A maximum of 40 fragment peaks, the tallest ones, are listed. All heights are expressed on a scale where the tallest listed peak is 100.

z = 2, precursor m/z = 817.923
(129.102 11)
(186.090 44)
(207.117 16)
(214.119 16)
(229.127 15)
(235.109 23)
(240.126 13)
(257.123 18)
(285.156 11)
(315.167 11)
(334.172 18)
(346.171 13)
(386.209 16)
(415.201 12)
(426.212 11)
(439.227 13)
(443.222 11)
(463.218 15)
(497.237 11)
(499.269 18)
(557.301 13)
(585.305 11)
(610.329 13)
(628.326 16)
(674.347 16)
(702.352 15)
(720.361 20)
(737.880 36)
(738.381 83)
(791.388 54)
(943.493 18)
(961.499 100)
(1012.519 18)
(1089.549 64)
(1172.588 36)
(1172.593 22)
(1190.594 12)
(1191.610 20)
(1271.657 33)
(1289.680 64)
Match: SFVEKEAGIQTVNAAA, almost certain
Molecular formula: C71H115N19O25 | Calculated monoisotopic mass: 1633.8312 Da | Share of listed intensity explained: 62% | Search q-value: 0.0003 | From protein: Acireductone dioxygenase (E5676_scaffold434G00770, A0A5D3D309) | Position in protein: 188-203 | Observed mass: 1633.831 Da | Order not fixed by the main ion series: S1-F2, K5-E6, G8-I9
Interpreted peaks:
(129.102 11) <?>
(186.090 44) <?>
(207.117 16) <a(2)>
(214.119 16) <y(3)-18>
(229.127 15) <?>
(235.109 23) <b(2)>
(240.126 13) <?>
(257.123 18) <NAA internal>
(285.156 11) <VNA internal>
(315.167 11) <TVN internal>
(334.172 18) <b(3)>
(346.171 13) <y(4)>
(386.209 16) <?>
(415.201 12) <?>
(426.212 11) <?>
(439.227 13) <?>
(443.222 11) <QTVN internal>
(463.218 15) <b(4)>
(497.237 11) <?>
(499.269 18) <?>
(557.301 13) <?>
(585.305 11) <?>
(610.329 13) <?>
(628.326 16) <?>
(674.347 16) <y(7)>
(702.352 15) <b(13)(2+)>
(720.361 20) <b(6)>
(737.880 36) <b(14)(2+)>
(738.381 83) <?>
(791.388 54) <b(7)>
(943.493 18) <b(9)-18>
(961.499 100) <b(9)>
(1012.519 18) <?>
(1089.549 64) <b(10)>
(1172.588 36) <?>
(1172.593 22) <b(11)-18>
(1190.594 12) <b(11)>
(1191.610 20) <?>
(1271.657 33) <b(12)-18>
(1289.680 64) <b(12)>

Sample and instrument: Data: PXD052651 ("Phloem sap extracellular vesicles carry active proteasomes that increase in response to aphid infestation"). The sample is from Cucumis melo var. momordica. Phloem sap EVs purified, processed by automated SP3 on carboxylate magnetic beads, trypsin digested; nanoLC C18 60 min gradient on TripleTOF 6600plus, data-dependent acquisition. Recorded for this sample: material: phloem sap extracellular vesicles. Peptides were generated by digestion with trypsin. Measurements were performed with TripleTOF 5600 as the instrument.